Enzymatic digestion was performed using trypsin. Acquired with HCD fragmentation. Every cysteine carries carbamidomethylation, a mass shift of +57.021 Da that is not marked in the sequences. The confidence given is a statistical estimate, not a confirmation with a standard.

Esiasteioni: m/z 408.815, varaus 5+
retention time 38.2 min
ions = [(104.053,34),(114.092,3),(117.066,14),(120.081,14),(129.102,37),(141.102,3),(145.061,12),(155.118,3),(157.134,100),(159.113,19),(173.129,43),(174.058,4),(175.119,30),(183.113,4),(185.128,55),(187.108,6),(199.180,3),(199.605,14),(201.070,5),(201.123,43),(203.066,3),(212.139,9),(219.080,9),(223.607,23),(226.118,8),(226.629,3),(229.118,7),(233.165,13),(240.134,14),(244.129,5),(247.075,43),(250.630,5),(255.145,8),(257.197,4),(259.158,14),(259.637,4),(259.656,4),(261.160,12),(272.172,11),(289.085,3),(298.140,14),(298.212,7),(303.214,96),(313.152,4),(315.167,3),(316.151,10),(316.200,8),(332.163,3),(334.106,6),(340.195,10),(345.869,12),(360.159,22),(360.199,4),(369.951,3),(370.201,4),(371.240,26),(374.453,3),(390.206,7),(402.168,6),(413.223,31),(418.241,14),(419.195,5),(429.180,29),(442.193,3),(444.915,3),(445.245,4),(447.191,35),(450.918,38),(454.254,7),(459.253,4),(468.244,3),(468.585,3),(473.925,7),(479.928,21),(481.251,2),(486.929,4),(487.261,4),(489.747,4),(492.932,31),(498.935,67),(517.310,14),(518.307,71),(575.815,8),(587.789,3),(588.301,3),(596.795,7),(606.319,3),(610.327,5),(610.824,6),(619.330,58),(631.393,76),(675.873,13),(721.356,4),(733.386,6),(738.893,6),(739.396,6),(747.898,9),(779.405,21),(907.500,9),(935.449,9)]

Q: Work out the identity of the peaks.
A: 175.119 y1, 303.214 y2, 418.241 y3, 517.310 y4, 259.158 y4^2, 779.405 y6, 390.206 y6^2, 907.500 y7, 454.254 y7^2, 345.869 y8^3, 575.815 y9^2, 619.330 y10^2, 413.223 y10^3, 675.873 y11^2, 450.918 y11^3, 479.928 y12^3, 747.898 y13^2, 498.935 y13^3, 247.075 b2, 360.159 b3, 447.191 b4, 445.245 y7-H2O^2, 610.327 y10-H2O^2, 738.893 y13-H2O^2, 429.180 b4-H2O, 219.080 a2, 332.163 a3, 419.195 a4, 117.066 internal GS-CO, 145.061 internal GS, 159.113 internal SV-CO, 173.129 internal LS-CO, 183.113 internal LS-H2O, 187.108 internal SV, 201.123 internal LS, 203.066 internal SD, 229.118 internal DL, 244.129 internal DK, 257.197 internal KK, 298.140 internal DLS-H2O, 316.151 internal DLS, 459.253 internal SDKK, 104.053 M immonium, 120.081 F immonium, 610.824 y10-H2O^2+i, 739.396 y13-H2O^2+i

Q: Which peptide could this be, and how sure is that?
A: MDLSVGSLSDKKFDVDKR (confidence 0.99)

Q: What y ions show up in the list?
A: y1, y2, y3, y4, y6, y7, y8, y9, y10, y11, y12 and y13.

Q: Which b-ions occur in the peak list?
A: b2, b3 and b4.